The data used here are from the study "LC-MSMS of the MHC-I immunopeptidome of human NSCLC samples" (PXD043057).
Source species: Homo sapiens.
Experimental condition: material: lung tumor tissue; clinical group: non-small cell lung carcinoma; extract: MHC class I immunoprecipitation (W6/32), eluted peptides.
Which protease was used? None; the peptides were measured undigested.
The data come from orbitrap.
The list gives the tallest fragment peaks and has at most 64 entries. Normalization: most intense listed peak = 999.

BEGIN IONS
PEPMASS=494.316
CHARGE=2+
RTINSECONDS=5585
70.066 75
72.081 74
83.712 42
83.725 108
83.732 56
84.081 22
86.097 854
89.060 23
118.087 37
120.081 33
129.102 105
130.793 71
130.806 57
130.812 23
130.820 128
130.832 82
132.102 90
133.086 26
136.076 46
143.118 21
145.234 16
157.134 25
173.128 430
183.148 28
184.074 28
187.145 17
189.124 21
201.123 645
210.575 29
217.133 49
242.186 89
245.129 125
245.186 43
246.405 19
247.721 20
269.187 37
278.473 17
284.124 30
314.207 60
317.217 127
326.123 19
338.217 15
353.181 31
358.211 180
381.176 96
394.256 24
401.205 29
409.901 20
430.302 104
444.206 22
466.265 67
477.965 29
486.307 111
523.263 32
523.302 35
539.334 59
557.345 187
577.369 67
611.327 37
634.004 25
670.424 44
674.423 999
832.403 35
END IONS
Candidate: SLLPFLKAV 0.99
Modified residues: none; Share of listed intensity explained: 71%; Protein: Splicing factor 3B subunit 1 (SF3B1, O75533); Position in protein: 643-651; Organism: Homo sapiens
Annotated peaks: 70.066 -> immonium P | 72.081 -> immonium V | 84.081 -> immonium K-17 | 86.097 -> immonium L/I | 118.087 -> y1 | 120.081 -> immonium F | 173.128 -> a2 | 189.124 -> y2 | 201.123 -> b2 | 217.133 -> internal-PF-28 | 242.186 -> internal-LK | 245.129 -> internal-PF | 314.207 -> b3 | 317.217 -> y3 | 358.211 -> internal-LPF | 394.256 -> y7^2 | 430.302 -> y4 | 486.307 -> internal-PFLK | 557.345 -> internal-PFLKA | 577.369 -> y5 | 674.423 -> y6